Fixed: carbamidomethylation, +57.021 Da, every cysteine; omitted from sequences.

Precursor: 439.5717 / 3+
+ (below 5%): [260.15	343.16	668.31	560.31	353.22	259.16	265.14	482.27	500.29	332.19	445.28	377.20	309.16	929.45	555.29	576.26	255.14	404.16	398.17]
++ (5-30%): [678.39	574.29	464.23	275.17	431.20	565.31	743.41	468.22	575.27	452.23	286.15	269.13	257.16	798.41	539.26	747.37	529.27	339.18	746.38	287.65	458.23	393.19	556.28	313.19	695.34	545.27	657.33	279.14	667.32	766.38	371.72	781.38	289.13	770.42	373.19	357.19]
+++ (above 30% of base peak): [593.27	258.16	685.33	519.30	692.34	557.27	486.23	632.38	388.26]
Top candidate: ERAEAQLMLQK
Reliability: 99%
Next best: none close
Mods: none; Elemental formula: C55H97N17O18S; Matched intensity: 49%; Backbone bonds with an ion: 8 of 10; Order not fixed by the main ion series: E1-R2, Q10-K11
Ion assignments: y2 +QK (275.17) | y3 +L (388.26) | y4 +M (519.30) | y4^2 (260.15) | y5 +L (632.38) | b2 +ER (286.15) | b3 +A (357.19) | b4 +E (486.23) | b5 +A (557.27) | b5^2 (279.14) | b6 +Q (685.33) | b6^2 (343.16) | b7 +L (798.41) | b8 +M (929.45) | y2-H2O (257.16) | y6-NH3 (743.41) | b2-NH3 (269.13) | b3-H2O (339.18) | b4-H2O (468.22) | b5-H2O (539.26) | b6-H2O (667.32) | b6-NH3 (668.31) | b7-NH3 (781.38) | a4 (458.23) | a5 (529.27) | a6 (657.33) | a7 (770.42) | int AQL (313.19) | int QLM (373.19)
Likely interfering peptide: WVEASMR, 2+, precursor 439.71. Ions: y3 (393.19) | y4 (464.23) | y5 (593.27) | y6 (692.34)

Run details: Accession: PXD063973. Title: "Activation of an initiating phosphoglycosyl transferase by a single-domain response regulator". Source species: Myxococcus xanthus DK 1622. Experimental condition: strain: DK1622 background; material: cells. The protease here was trypsin. Fragmentation by HCD; spectra measured on Orbitrap Exploris 480.